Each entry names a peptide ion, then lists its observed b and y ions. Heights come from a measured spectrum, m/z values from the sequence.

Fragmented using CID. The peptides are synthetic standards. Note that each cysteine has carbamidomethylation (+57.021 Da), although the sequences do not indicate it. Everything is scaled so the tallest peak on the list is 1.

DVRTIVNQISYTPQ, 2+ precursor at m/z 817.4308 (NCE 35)
244.129 = 0.250 = y2
345.177 = 0.350 = y3
371.204 = 0.010 = b3
508.240 = 0.020 = y4
585.336 = 0.040 = b5
595.272 = 0.110 = y5
684.404 = 0.170 = b6
695.870 = 0.130 = b12(2+)
708.356 = 0.050 = y6
710.383 = 0.030 = y12(2+)
744.396 = 0.040 = b13(2+)
759.917 = 0.010 = y13(2+)
798.447 = 0.050 = b7
836.415 = 0.020 = y7
926.505 = 0.080 = b8
950.458 = 0.100 = y8
1039.589 = 0.430 = b9
1049.526 = 0.030 = y9
1126.621 = 0.110 = b10
1263.658 = 0.010 = y11
1289.685 = 0.740 = b11
1390.733 = 1.000 = b12

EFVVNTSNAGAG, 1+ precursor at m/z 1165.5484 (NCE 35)
389.178 = 0.010 = y5
475.255 = 0.040 = b4
476.210 = 0.030 = y6
577.258 = 0.081 = y7
589.298 = 0.030 = b5
690.346 = 0.141 = b6
691.301 = 0.172 = y8
777.378 = 0.061 = b7
790.369 = 0.151 = y9
889.437 = 0.051 = y10
891.421 = 0.111 = b8
962.458 = 1.000 = b9
1019.479 = 0.222 = b10
1090.516 = 0.939 = b11

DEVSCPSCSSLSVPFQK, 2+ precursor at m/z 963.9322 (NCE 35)
344.145 = 0.020 = b3
422.240 = 0.020 = y3
519.293 = 1.000 = y4
591.208 = 0.070 = b5
618.361 = 0.080 = y5
620.306 = 0.010 = y11(2+)
668.832 = 0.060 = y12(2+)
705.393 = 0.130 = y6
748.847 = 0.160 = y13(2+)
775.293 = 0.030 = b7
792.363 = 0.160 = y14(2+)
818.477 = 0.050 = y7
841.897 = 0.080 = y15(2+)
905.509 = 0.150 = y8
906.419 = 0.080 = y16(2+)
935.323 = 0.090 = b8
992.541 = 0.060 = y9
1022.355 = 0.020 = b9
1109.387 = 0.030 = b10
1152.572 = 0.040 = y10
1222.471 = 0.070 = b11
1239.604 = 0.010 = y11
1309.504 = 0.080 = b12
1336.657 = 0.520 = y12
1408.572 = 0.710 = b13
1496.687 = 0.060 = y13
1583.719 = 0.030 = y14
1780.752 = 0.020 = b16

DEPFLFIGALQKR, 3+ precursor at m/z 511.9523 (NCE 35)
245.077 = 0.120 = b2
431.272 = 0.390 = y3
466.787 = 0.010 = y8(2+)
596.864 = 0.040 = y10(2+)
645.390 = 1.000 = y11(2+)

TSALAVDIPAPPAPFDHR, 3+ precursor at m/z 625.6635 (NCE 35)
189.087 = 0.010 = b2
260.124 = 0.050 = b3
312.178 = 0.020 = y2
373.208 = 0.070 = b4
427.205 = 0.020 = y3
444.245 = 0.090 = b5
468.738 = 0.270 = y8(2+)
543.314 = 0.100 = b6
552.783 = 0.280 = y10(2+)
574.273 = 0.010 = y4
609.325 = 0.390 = y11(2+)
658.341 = 0.060 = b7
666.838 = 0.380 = y12(2+)
671.326 = 0.030 = y5
716.373 = 0.680 = y13(2+)
742.363 = 0.020 = y6
751.891 = 1.000 = y14(2+)
771.425 = 0.100 = b8
808.433 = 0.380 = y15(2+)
839.416 = 0.030 = y7
843.952 = 0.670 = y16(2+)
887.468 = 0.040 = y17(2+)
936.469 = 0.050 = y8
939.515 = 0.070 = b10
1104.558 = 0.030 = y10

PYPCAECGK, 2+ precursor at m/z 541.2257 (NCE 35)
261.123 = 0.230 = b2
364.165 = 0.020 = y3
411.168 = 0.430 = y7(2+)
493.208 = 0.060 = y4
564.245 = 0.020 = y5
718.286 = 0.010 = b6
724.275 = 0.020 = y6
821.328 = 1.000 = y7

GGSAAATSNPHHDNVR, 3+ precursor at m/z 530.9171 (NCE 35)
202.082 = 0.010 = b3
273.119 = 0.040 = b4
344.156 = 0.100 = b5
388.230 = 0.010 = y3
389.191 = 0.020 = y6(2+)
415.194 = 0.060 = b6
437.718 = 0.130 = y7(2+)
494.739 = 0.090 = y8(2+)
516.241 = 0.030 = b7
538.255 = 0.100 = y9(2+)
588.779 = 0.570 = y10(2+)
603.273 = 0.020 = b8
624.297 = 1.000 = y11(2+)
640.316 = 0.020 = y5
659.816 = 0.840 = y12(2+)
695.335 = 0.220 = y13(2+)
717.316 = 0.010 = b9
738.851 = 0.030 = y14(2+)

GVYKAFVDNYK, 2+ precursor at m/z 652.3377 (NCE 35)
310.176 = 0.040 = y2
320.160 = 0.050 = b3
424.219 = 0.270 = y3
448.255 = 0.040 = b4
492.761 = 0.220 = y8(2+)
519.293 = 0.200 = b5
539.246 = 0.180 = y4
574.293 = 0.510 = y9(2+)
579.285 = 0.020 = b10(2+)
623.827 = 0.050 = y10(2+)
638.314 = 0.170 = y5
666.361 = 0.060 = b6
765.429 = 0.110 = b7
785.383 = 0.530 = y6
856.420 = 1.000 = y7
880.456 = 0.220 = b8
984.515 = 0.160 = y8
994.499 = 0.060 = b9
1147.578 = 0.070 = y9
1157.563 = 0.060 = b10

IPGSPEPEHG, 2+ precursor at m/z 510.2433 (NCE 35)
211.144 = 0.020 = b2
213.098 = 0.030 = y2
268.166 = 0.010 = b3
333.148 = 0.040 = y6(2+)
355.198 = 0.090 = b4
439.194 = 0.090 = y4
453.701 = 1.000 = y9(2+)
472.727 = 0.170 = b9(2+)
581.293 = 0.040 = b6
665.289 = 0.260 = y6
752.321 = 0.030 = y7
807.388 = 0.050 = b8
809.342 = 0.150 = y8
906.395 = 0.050 = y9

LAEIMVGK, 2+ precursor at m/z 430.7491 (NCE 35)
147.113 = 0.050 = y1
185.128 = 0.360 = b2
204.134 = 0.100 = y2
303.203 = 0.070 = y3
314.171 = 0.120 = b3
338.689 = 0.030 = y6(2+)
374.207 = 0.030 = y7(2+)
434.243 = 0.010 = y4
547.327 = 0.250 = y5
558.296 = 0.040 = b5
657.364 = 0.050 = b6
676.370 = 1.000 = y6
714.385 = 0.020 = b7
747.407 = 0.190 = y7

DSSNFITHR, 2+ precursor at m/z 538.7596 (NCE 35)
175.119 = 0.140 = y1
203.066 = 0.060 = b2
312.178 = 0.210 = y2
337.193 = 0.030 = y5(2+)
394.214 = 0.180 = y6(2+)
404.141 = 0.070 = b4
413.226 = 0.920 = y3
437.730 = 0.560 = y7(2+)
481.246 = 1.000 = y8(2+)
526.310 = 0.750 = y4
551.210 = 0.240 = b5
664.294 = 0.080 = b6
673.378 = 0.470 = y5
765.341 = 0.030 = b7
787.421 = 0.230 = y6
874.453 = 0.160 = y7
902.400 = 0.090 = b8

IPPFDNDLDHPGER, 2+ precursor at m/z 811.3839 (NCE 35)
458.236 = 0.120 = y4
570.292 = 0.040 = b5
595.295 = 0.310 = y5
657.789 = 0.010 = y11(2+)
684.335 = 0.010 = b6
706.315 = 0.270 = y12(2+)
710.322 = 0.030 = y6
754.842 = 1.000 = y13(2+)
799.362 = 0.050 = b7
823.406 = 0.060 = y7
912.446 = 0.020 = b8
938.433 = 0.020 = y8
1027.473 = 0.160 = b9
1052.476 = 0.100 = y9
1164.532 = 0.120 = b10
1167.503 = 0.030 = y10
1314.571 = 0.030 = y11
1411.624 = 0.280 = y12
1447.649 = 0.020 = b13